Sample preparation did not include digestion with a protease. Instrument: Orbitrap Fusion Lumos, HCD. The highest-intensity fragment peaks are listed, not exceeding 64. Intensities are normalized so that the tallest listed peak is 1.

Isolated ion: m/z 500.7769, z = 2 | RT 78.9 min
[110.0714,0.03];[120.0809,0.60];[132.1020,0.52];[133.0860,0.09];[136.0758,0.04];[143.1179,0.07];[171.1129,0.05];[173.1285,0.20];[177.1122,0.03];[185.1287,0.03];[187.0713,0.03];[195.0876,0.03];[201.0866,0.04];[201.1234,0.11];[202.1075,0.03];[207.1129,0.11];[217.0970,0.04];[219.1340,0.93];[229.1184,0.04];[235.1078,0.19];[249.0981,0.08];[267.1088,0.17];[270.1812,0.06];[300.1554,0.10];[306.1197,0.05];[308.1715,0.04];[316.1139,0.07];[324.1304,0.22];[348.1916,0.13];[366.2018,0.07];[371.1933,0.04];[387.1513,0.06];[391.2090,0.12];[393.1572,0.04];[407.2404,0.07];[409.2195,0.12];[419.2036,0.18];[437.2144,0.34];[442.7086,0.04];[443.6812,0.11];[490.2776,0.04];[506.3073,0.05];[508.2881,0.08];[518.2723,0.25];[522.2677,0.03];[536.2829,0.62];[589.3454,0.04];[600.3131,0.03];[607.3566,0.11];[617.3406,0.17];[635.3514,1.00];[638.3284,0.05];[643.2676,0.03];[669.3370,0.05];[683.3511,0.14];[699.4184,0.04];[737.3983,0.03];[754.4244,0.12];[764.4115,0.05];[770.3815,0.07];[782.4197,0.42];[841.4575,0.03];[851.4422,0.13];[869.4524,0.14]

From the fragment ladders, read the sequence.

From precursor m/z 500.7769 and charge 2+, the neutral mass comes to 999.539 Da.

With water plus a proton (19.018) as the starting point, the y ladder from the C-terminus reads:
y1 132.1020: +113.0842 = L/I
y2 219.1340: +87.0320 = S
y3 366.2018: +147.0678 = F
Last y ion to MH+: 634.34 = a gap of unknown composition

b ions in order from the N-terminus, measured from a proton (1.007):
b2 267.1088: +266.1015 = a gap consistent with E + H
b3 324.1304: +57.0216 = G
b4 437.2144: +113.0840 = L/I
b5 536.2829: +99.0685 = V
b6 635.3514: +99.0685 = V
b7 782.4197: +147.0683 = F
b8 869.4524: +87.0327 = S
Remaining mass between the last b ion and MH+ - H2O: 113.08 = L/I

What the steps support is [266.1015 Da]GLVVFSL; they leave the rest open. I and L are not distinguished.

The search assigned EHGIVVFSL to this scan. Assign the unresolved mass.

EH accounts for the 266.1015 gap (calc. 266.102).
The peptide's calculated mass is 999.539 Da.

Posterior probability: 99%
Marked peaks:
110.0714  Imm-H
120.0809  Imm-F
132.1020  y1
143.1179  internal GI-CO
171.1129  internal GI
195.0876  internal HG
201.1234  y2-H2O
207.1129  internal FS-CO
217.0970  internal FS-H2O
219.1340  y2
235.1078  internal FS
249.0981  b2-H2O
267.1088  b2
270.1812  internal GIV
306.1197  b3-H2O
308.1715  internal HGI
324.1304  b3
348.1916  y3-H2O
366.2018  y3
407.2404  internal HGIV
409.2195  a4
419.2036  b4-H2O
437.2144  b4
508.2881  a5
518.2723  b5-H2O
536.2829  b5
607.3566  a6
617.3406  b6-H2O
635.3514  b6
754.4244  a7
764.4115  b7-H2O
782.4197  b7
841.4575  a8
851.4422  b8-H2O
869.4524  b8